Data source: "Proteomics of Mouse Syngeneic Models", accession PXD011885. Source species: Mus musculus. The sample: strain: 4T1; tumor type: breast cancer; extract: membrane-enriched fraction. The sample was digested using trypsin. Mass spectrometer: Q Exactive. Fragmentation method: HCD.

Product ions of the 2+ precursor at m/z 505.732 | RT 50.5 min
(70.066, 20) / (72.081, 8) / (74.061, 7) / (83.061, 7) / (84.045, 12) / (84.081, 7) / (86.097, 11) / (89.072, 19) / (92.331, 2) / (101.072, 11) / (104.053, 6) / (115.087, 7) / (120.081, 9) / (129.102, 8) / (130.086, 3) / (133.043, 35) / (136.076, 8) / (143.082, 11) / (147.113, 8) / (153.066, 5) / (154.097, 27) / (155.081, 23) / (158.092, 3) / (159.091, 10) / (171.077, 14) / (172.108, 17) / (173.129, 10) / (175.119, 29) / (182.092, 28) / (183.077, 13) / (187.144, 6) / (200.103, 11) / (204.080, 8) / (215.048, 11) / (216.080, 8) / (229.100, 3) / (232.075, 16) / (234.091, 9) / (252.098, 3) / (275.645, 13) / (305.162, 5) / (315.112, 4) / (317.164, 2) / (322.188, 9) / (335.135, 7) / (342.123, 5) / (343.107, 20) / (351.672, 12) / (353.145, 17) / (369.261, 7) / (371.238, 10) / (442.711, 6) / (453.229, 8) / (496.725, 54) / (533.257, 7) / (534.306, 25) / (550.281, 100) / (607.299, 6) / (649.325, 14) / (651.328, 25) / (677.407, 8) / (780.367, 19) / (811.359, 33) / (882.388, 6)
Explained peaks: 550.281 y4, 496.725 prec-H2O^2, 133.043 imm. C(cam), 811.359 y6, 175.119 y1, 182.092 b2-H2O, 651.328 y5, 343.107 b3-NH3, 70.066 imm. P, 172.108 a2, 232.075 int(AC[Carbamidomethyl]), 183.077 b2-NH3, 275.645 y4^2, 84.045 imm. Q-NH3, 101.072 a1, 200.103 b2, 120.081 imm. F, 322.188 y2, 453.229 y3, 204.080 int(AC[Carbamidomethyl]-CO), 533.257 y4-NH3, 74.061 imm. T, 104.053 imm. M, 882.388 y7, 305.162 y2-NH3, 342.123 b3-H2O, 229.100 int(PM), 158.092 y1-NH3, 317.164 y5-H2O^2
Top hit: QAC[Carbamidomethyl]TPMFR - firm, 99%
Modifications: carbamidomethylation on C3 | Molecular formula: C42H67N13O12S2 | Theoretical neutral mass: 1009.4474 Da | Backbone bonds with an ion: 7 of 7 | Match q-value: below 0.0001 | Neutral mass: 1009.449 Da